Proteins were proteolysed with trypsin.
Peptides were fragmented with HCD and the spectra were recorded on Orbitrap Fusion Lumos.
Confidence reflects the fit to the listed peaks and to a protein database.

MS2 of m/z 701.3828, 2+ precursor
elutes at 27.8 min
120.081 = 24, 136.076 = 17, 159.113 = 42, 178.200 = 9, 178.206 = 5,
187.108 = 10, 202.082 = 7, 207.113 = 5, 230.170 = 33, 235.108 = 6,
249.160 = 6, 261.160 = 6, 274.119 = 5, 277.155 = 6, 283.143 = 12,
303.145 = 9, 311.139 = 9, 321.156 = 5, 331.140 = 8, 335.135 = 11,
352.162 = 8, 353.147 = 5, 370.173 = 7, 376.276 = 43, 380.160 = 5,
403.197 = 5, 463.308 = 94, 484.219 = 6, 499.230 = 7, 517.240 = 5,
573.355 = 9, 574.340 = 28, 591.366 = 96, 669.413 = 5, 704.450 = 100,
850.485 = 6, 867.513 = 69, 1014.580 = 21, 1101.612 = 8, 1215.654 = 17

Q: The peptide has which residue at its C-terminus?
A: It is lysine (K).

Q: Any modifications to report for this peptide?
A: Yes, namely a TMT 6/10/11-plex tag on K11.

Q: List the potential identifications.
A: SVGGSFYLQSK[TMT6plex] [0.99]

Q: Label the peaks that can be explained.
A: 120.081 is Imm-F; 136.076 is Imm-Y; 159.113 is a2; 187.108 is b2; 202.082 is internal GGS; 207.113 is internal SF-CO; 230.170 is intact tag; 235.108 is internal SF; 249.160 is internal YL-CO; 277.155 is internal YL; 283.143 is b4-H2O; 311.139 is internal FY; 370.173 is b5-H2O; 376.276 is y1; 463.308 is y2; 517.240 is b6-H2O; 573.355 is y3-H2O; 574.340 is y3-NH3; 591.366 is y3; 704.450 is y4; 850.485 is y5-NH3; 867.513 is y5; 1014.580 is y6; 1101.612 is y7; 1215.654 is y9